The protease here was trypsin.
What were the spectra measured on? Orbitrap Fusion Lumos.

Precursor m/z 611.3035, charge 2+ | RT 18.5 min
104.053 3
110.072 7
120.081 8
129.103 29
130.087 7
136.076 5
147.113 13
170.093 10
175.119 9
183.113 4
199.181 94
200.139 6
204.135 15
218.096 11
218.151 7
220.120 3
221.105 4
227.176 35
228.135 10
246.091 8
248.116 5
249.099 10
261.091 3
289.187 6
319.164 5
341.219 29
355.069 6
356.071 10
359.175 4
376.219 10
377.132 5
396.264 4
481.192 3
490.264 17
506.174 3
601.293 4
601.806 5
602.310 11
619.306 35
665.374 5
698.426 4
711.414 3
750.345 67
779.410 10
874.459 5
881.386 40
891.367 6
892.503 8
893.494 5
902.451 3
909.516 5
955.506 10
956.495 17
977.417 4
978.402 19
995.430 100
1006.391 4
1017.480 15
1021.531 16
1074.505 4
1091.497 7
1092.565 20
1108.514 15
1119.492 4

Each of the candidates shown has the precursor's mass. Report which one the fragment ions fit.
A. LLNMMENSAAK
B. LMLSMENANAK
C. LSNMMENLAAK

Answer: A, LLNMMENSAAK. Match counts for b and y ions: 12 for A, 3 for B and 4 for C.

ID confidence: 99%
Peak annotations:
y9	995.430
a2	199.181
y7	750.345
y8	881.386
y6	619.306
b2	227.176
y1-H2O	129.103
b3	341.219
y9-NH3	978.402
y5	490.264
y10	1108.514
y1	147.113
int. NM-CO	218.096
int. LN	228.135
y4	376.219
int. NM	246.091
y1-NH3	130.087
y2	218.151
y10-NH3	1091.497
y3	289.187
y2-H2O	200.139
int. NMM	377.132
y6-H2O	601.293
y9-H2O	977.417
int. LNM	359.175
imm M	104.053
int. NMME	506.174
int. ME	261.091
Likely also present: WERPFSVDGK, 2+, precursor 610.81. Ions: y2 204.135, y3 319.164, b7 902.451, b8 1017.480, b9 1074.505